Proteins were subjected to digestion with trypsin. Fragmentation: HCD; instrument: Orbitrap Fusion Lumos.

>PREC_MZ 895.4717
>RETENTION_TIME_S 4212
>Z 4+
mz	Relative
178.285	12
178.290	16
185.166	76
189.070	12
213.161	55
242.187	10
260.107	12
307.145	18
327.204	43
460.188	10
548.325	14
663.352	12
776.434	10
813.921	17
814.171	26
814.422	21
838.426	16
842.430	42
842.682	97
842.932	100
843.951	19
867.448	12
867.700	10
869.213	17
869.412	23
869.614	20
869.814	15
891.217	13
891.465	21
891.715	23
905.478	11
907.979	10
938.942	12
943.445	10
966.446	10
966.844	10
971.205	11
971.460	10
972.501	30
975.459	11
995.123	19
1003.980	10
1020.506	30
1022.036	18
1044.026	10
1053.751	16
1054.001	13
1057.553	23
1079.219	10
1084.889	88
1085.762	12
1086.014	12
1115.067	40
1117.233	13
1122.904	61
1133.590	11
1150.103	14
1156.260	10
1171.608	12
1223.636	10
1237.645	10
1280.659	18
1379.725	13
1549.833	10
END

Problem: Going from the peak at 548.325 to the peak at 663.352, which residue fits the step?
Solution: Gap 115.027: aspartate (D), residue mass 115.027.

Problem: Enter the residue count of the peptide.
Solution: 31 residues long.

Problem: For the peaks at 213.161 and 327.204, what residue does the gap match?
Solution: The gap equals 114.043 and corresponds to asparagine (N), which has a residue mass of 114.043.

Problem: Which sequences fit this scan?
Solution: LVNPEELKQDAIDAVEQHGIVFIDEIDKIC(cam)K 0.99

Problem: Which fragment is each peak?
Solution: 307.145 is y2, 548.325 is y4, 663.352 is y5, 776.434 is y6, 905.478 is y7, 1020.506 is y8, 1133.590 is y9, 1280.659 is y10, 1379.725 is y11, 1549.833 is y13, 843.951 is y14²⁺, 907.979 is y15²⁺, 972.501 is y16²⁺, 1022.036 is y17²⁺, 1057.553 is y18²⁺, 1115.067 is y19²⁺, 1171.608 is y20²⁺, 1084.889 is y28³⁺, 813.921 is y28⁴⁺, 1122.904 is y29³⁺, 842.430 is y29⁴⁺, 213.161 is b2, 327.204 is b3, 1237.645 is b11, 1044.026 is b19²⁺, 1150.103 is b21²⁺, 1223.636 is b22²⁺, 185.166 is a2, 891.217 is p-NH3⁴⁺, 242.187 is internal-LK, 814.171 is y28⁴⁺ 13C, 814.422 is y28⁴⁺ 13C2, 842.682 is y29⁴⁺ 13C, 842.932 is y29⁴⁺ 13C2, 891.465 is p-NH3⁴⁺ 13C, 891.715 is p-NH3⁴⁺ 13C2